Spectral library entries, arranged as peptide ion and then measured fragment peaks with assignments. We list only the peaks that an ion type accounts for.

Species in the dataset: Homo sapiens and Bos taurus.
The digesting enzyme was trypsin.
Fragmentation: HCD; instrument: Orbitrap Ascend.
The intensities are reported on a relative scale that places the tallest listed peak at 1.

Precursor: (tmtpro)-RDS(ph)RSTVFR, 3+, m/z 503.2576
* 120.080:0.188 <immonium F>
* 157.107:0.063 <y1-18>
* 158.091:0.097 <y1-17>
* 175.118:0.380 <y1>
* 288.673:0.150 <b2^2>
* 305.159:0.065 <y2-17>
* 305.213:0.157 <tag ion>
* 383.220:0.062 <y6^2>
* 417.729:0.724 <y7-98^2>
* 466.720:0.057 <y7^2>
* 470.596:1.000 <precursor-98^3>
* 522.296:0.078 <y4>
* 559.314:0.053 <b2-17>
* 576.337:0.190 <b2>
* 609.332:0.111 <y5>
* 834.453:0.075 <y7-98>
Assignment confidence: 0.85
Next best: (tmtpro)-RDSRS(ph)TVFR (prob. 0.10)

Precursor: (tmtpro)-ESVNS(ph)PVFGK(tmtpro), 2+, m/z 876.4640
* 305.212:0.216 <tag ion>
* 406.259:0.040 <a1>
* 434.254:0.120 <b1>
* 451.317:0.166 <y1>
* 508.337:0.154 <y2>
* 521.286:0.062 <b2>
* 620.354:0.080 <b3>
* 655.405:0.118 <y3>
* 734.397:0.083 <b4>
* 803.412:0.350 <b5-98>
* 827.471:1.000 <precursor-98^2>
* 851.521:0.344 <y5>
* 867.453:0.097 <precursor-18^2>
* 867.943:0.043 <precursor-17^2>
* 920.545:0.066 <y6-98>
* 1034.592:0.060 <y7-98>
* 1097.508:0.041 <b7>
* 1220.697:0.034 <y9-98>
Assignment confidence: 0.99

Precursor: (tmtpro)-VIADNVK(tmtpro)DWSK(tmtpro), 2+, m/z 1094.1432
* 305.209:0.495 <tag ion>
* 376.285:0.356 <a1>
* 404.278:1.000 <b1>
* 451.313:0.530 <y1>
* 517.360:0.511 <b2>
* 703.430:0.655 <b4>
* 724.421:0.931 <y3>
* 732.431:0.195 <b8^2>
* 742.932:0.617 <y7^2>
* 817.477:0.240 <b5>
* 839.473:0.244 <y4>
* 892.497:0.238 <y10^2>
* 916.545:0.332 <b6>
* 1085.114:0.763 <precursor-18^2>
* 1348.822:0.314 <b7>
* 1463.858:0.941 <b8>
* 1484.872:0.766 <y7>
* 1599.867:0.365 <y8>
* 1670.922:0.479 <y9>
Assignment confidence: 0.99

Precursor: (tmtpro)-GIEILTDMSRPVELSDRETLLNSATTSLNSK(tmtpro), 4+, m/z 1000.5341
* 305.211:0.332 <tag ion>
* 362.233:0.257 <b1>
* 383.235:0.211 <y4^2>
* 451.313:0.486 <y1>
* 475.317:0.253 <b2>
* 538.349:0.626 <y2>
* 604.360:0.499 <b3>
* 652.391:0.814 <y3>
* 710.889:0.520 <b10^2>
* 717.437:0.388 <b4>
* 765.466:0.310 <y4>
* 830.522:0.207 <b5>
* 852.513:0.338 <y5>
* 873.469:0.335 <b13^2>
* 970.033:0.940 <y15^2>
* 1031.039:0.865 <b16^2>
* 1046.604:1.000 <b7>
* 1054.589:0.165 <y7>
* 1125.624:0.154 <y8>
* 1127.598:0.229 <y18^2>
Assignment confidence: 0.99